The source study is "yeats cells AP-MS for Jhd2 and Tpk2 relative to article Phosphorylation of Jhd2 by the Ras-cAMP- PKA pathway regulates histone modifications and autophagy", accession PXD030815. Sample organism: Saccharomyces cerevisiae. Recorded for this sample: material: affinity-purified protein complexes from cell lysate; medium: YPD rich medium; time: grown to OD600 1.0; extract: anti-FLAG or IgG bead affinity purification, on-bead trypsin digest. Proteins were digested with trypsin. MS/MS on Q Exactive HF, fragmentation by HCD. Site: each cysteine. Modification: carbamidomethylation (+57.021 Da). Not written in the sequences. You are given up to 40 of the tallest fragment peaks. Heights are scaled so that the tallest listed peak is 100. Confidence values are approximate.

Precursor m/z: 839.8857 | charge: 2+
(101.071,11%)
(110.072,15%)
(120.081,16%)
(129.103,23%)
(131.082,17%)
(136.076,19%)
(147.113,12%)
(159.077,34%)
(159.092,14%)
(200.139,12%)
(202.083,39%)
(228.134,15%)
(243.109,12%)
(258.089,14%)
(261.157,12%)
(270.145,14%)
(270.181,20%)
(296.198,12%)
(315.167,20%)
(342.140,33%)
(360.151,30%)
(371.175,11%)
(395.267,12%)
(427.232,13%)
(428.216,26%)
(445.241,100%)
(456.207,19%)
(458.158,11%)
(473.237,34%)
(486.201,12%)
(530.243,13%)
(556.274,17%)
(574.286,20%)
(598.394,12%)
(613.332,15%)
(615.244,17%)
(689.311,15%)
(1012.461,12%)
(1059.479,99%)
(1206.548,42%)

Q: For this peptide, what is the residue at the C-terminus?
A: Lysine [K].

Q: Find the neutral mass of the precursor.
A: Neutral mass = 2 × (m/z − 1.00728) = 1677.757 Da.

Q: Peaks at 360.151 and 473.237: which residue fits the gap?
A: The gap equals 113.086 and corresponds to leucine or isoleucine (L/I), which has a residue mass of 113.084.

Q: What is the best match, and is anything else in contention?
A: SASNIFPCIDEPSNK
Confidence: 0.90

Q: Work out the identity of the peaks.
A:
- imm F, 120.081
- y1-H2O, 129.103
- a2, 131.082
- y1, 147.113
- b2, 159.077
- int. NI-CO, 200.139
- int. SN, 202.083
- int. NI, 228.134
- int. PC, 258.089
- y2, 261.157
- int. SNI, 315.167
- b4-H2O, 342.140
- b4, 360.151
- int. PCI, 371.175
- y4-H2O, 427.232
- y4-NH3, 428.216
- y4, 445.241
- b5-NH3, 456.207
- b5, 473.237
- int. PCID, 486.201
- y9++, 530.243
- y5-H2O, 556.274
- y5, 574.286
- int. PCIDE, 615.244
- y6, 689.311
- y9, 1059.479
- y10, 1206.548

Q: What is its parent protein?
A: Protein TMA108 (TMA108, P40462), residues 158 to 172.

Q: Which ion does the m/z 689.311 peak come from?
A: That's y6 at m/z 689.311, in other words the last 6 residues (DEPSNK), charge 1+.